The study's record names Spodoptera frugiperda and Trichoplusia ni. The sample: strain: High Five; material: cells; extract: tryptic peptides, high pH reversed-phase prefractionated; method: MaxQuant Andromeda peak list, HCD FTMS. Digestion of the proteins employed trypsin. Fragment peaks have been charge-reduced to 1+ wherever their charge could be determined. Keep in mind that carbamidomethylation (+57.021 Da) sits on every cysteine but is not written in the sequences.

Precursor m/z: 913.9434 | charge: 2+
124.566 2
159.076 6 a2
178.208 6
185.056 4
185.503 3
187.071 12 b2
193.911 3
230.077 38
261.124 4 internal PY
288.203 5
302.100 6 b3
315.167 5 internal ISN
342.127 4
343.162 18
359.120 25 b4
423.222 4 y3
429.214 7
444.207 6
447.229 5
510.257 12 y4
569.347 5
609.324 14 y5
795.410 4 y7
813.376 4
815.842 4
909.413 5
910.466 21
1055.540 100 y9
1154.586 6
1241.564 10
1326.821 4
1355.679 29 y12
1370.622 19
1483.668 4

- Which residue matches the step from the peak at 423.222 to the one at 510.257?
  The two peaks differ by 87.035; this matches serine (S), residue mass 87.032.

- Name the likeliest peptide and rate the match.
  DADGISNVPYSVVSFEK
ID confidence: very strong, 99%
Runners-up: none in contention

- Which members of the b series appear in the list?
  b2, b3 and b4.

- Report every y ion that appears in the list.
  y3, y4, y5, y7, y9 and y12.

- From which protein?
  IkappaB kinase (LOC113503695, A0A7E5WLC5, Trichoplusia ni), residues 687 to 703.

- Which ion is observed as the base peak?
  What appears at m/z 1055.540 is y9, namely the last 9 residues (PYSVVSFEK), charge 1+.